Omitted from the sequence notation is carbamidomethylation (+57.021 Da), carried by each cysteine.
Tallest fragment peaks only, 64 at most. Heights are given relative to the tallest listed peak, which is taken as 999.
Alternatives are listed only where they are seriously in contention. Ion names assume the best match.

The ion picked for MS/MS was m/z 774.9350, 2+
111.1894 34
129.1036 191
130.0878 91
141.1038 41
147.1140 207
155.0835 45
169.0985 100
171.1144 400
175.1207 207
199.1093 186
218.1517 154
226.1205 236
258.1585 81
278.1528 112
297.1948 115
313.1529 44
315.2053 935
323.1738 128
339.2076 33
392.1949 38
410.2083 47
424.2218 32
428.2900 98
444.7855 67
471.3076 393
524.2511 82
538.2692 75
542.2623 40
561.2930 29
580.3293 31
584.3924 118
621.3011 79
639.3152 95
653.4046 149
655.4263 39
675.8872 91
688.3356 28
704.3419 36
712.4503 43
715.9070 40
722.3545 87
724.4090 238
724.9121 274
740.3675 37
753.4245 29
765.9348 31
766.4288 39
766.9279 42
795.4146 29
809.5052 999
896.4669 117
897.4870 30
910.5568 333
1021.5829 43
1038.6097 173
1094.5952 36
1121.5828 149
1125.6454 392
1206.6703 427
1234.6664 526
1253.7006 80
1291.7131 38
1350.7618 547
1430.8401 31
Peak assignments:
809.5052	y8
1350.7618	y13
171.1144	a2
471.3076	y4
1125.6454	y11
910.5568	y9
724.9121	y14 2+ isotope
724.4090	y14 2+
226.1205	internal-PQ
175.1207	y1
199.1093	b2
1038.6097	y10
323.1738	internal-PPQ
584.3924	y5
297.1948	internal-PAK
278.1528	b3-H2O
169.0985	internal-PA
639.3152	b6
675.8872	y13 2+
722.3545	b7-H2O
1253.7006	y12
621.3011	b6-H2O
538.2692	internal-PPQSQ
410.2083	internal-PPQS
155.0835	internal-PG
313.1529	internal-PQS
712.4503	y7
1021.5829	y10-NH3
766.9279	p-NH3 2+ isotope
141.1038	internal-PA-CO
542.2623	internal-PQSQT
655.4263	y6
766.4288	p-NH3 2+
740.3675	b7
339.2076	internal-PGAL
424.2218	b4
765.9348	p-H2O 2+
Candidate: TPPQSQTPGALPAKR
Conf.: high, 99%
Modifications: none; Theoretical neutral mass: 1547.8420 Da; Intensity explained: 62%; Bond coverage: 12 of 14; Protein match: Coagulation factor XII (F12, P00748); Protein positions: 331-345; Protein's organism: Homo sapiens; Order taken from the database: P12-K14

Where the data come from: Source species: Homo sapiens. The protein sample was treated with trypsin for digestion. Fragmentation | HCD.